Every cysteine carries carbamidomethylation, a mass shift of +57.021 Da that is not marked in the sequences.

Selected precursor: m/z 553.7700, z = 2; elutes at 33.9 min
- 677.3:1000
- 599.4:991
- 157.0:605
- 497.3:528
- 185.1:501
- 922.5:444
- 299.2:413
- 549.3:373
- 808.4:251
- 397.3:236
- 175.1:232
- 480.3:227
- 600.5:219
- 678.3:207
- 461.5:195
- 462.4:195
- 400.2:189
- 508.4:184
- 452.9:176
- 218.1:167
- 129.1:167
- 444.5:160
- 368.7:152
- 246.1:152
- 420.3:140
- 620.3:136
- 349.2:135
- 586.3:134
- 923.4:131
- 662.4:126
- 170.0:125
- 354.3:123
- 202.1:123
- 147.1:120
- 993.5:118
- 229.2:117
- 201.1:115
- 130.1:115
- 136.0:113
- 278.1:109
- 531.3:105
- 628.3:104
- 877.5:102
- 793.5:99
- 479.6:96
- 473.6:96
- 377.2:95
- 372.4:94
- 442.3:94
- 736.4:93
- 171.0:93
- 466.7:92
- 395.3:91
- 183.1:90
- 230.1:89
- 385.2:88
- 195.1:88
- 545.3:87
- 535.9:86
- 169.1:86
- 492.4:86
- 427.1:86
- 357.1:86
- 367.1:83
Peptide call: LANMGAEAAMK
Match confidence: very high, 99%
Elemental formula: C45H79N13O15S2
Calculated monoisotopic mass: 1105.5260 Da
Precursor error: -0.5 ppm
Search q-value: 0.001
Observed mass: 1105.525 Da
Order not fixed by the main ion series: none
Interpreted peaks:
129.1,y1-H2O
147.1,y1
157.0,a2
185.1,b2
278.1,y2
299.2,b3
349.2,y3
420.3,y4
497.3,y10 2+
549.3,y5
620.3,y6
677.3,y7
678.3,y7 isotope
808.4,y8
922.5,y9
923.4,y9 isotope
993.5,y10

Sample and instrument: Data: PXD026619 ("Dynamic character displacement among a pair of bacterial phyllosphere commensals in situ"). Species in the dataset: Rhizobium sp. Leaf68 and Sphingomonas sp. Leaf257. Proteolysis: trypsin. Setup: Orbitrap Fusion, HCD. MS2 resolution: low (0.5 m/z tolerance).